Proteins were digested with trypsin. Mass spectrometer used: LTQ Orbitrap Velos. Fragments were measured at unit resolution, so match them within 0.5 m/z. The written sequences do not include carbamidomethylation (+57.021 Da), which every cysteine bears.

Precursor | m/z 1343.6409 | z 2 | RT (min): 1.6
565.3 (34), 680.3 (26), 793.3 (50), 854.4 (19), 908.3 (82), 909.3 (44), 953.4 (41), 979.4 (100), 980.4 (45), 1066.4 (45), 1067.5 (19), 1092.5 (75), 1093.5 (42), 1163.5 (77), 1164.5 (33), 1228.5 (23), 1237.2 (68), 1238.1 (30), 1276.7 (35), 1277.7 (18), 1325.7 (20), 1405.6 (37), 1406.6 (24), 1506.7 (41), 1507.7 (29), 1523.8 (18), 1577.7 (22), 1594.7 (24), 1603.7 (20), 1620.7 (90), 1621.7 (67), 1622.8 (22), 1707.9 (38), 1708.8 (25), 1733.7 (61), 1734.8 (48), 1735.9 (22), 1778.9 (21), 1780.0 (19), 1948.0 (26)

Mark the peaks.
565.3: y4; 680.3: y5; 793.3: y6; 908.3: y7; 979.4: y8; 1092.5: y9; 1163.5: y10; 1276.7: y11; 1405.6: y12; 1506.7: y13; 1620.7: y14; 1733.7: y15; 1948.0: y17; 1237.2: y22++; 854.4: b8; 953.4: b9; 1066.4: b10; 1523.8: b14; 1594.7: b15; 1707.9: b16; 1778.9: b17; 1603.7: y14-NH3; 1577.7: b15-NH3; 1228.5: y22-H2O++ or y22-NH3++; 909.3: y7 isotope; 980.4: y8 isotope; 1067.5: b10 isotope; 1093.5: y9 isotope; 1164.5: y10 isotope; 1277.7: y11 isotope; 1406.6: y12 isotope; 1507.7: y13 isotope; 1621.7: y14 isotope; 1708.8: b16 isotope; 1734.8: y15 isotope; 1780.0: b17 isotope

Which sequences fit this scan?
VNPAEDIDVINTELALADLDTCER
Confidence: 0.85
Also possible: VNPADDIEVINTELALADLDTCER - 0.10
Different peptides fit this precursor.